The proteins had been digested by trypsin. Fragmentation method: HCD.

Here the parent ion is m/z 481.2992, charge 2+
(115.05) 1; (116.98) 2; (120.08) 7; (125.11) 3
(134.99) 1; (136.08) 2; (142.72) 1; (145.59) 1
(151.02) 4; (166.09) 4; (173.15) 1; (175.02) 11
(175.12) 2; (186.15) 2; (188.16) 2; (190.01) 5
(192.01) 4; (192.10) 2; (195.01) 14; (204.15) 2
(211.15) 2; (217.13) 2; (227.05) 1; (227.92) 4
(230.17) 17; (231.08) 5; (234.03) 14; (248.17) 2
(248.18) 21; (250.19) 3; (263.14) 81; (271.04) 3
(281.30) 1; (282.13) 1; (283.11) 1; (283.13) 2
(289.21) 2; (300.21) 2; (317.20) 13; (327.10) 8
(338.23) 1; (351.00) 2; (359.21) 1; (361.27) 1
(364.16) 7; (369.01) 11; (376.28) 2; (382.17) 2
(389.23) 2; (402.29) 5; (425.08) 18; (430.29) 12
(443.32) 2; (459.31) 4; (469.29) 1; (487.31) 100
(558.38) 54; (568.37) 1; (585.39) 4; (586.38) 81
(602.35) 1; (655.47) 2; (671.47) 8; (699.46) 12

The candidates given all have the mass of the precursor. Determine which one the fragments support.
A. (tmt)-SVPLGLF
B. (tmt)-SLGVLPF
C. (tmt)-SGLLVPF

Choice B ((tmt)-SLGVLPF). Looking at matched b and y ions, we get 2 for A, 7 for B and 5 for C.

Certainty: 0.98
Peak annotations: [(120.08, "imm. F"), (166.09, "y1"), (211.15, "internal LP"), (230.17, "whole tag"), (263.14, "y2"), (289.21, "a1"), (317.20, "b1"), (402.29, "a2"), (430.29, "b2"), (459.31, "a3"), (469.29, "b3-H2O"), (487.31, "b3"), (558.38, "a4"), (568.37, "b4-H2O"), (586.38, "b4"), (671.47, "a5"), (699.46, "b5")]